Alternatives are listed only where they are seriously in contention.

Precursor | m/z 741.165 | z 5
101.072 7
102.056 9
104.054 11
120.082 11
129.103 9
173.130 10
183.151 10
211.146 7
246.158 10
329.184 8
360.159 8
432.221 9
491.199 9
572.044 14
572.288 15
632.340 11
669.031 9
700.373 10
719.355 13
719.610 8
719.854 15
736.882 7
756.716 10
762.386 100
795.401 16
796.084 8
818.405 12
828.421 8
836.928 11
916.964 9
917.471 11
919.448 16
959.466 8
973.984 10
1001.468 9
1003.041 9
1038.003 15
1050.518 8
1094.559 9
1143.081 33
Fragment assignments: {"y11++": 700.373, "y16++": 973.984, "y17++": 1038.003, "y18++": 1094.559, "y19++": 1143.081, "y19+++": 762.386, "y20+++": 795.401, "b3": 329.184, "b8": 828.421, "a2": 173.130, "int(PL-CO)": 183.151, "int(PL)": 211.146, "int(PDF)": 360.159, "int(PDFM)": 491.199, "Imm-Q": 101.072, "Imm-E": 102.056, "Imm-M": 104.054, "Imm-F": 120.082}
Putative peptide: SIQAEGIEPDFMVPLQDTESDRDKLSVNHQFR
Estimated probability: 0.90
Formula: C159H249N45O55S
Intensity explained: 56%
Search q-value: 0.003
Protein: Peptidase S41 (C3Y92_08040, A0A4V0YQR1)
Neutral mass: 3700.789 Da
Stretches of unproven order: S1-Q3, A4-E8, P9-M12, D17-D21, R22-R32

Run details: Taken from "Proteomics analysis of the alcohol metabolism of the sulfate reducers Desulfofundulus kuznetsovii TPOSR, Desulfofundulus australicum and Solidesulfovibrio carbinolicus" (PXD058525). Experimental condition: material: cells; genotype: wild type; treatment: electron donor: ethanol; dose: 20 mM; medium: sulfate basal medium with cobalt and vitamin B12; time: mid-exponential phase. Enzymatic digestion was performed using trypsin. Recorded with HCD fragmentation (instrument: Orbitrap Exploris 480).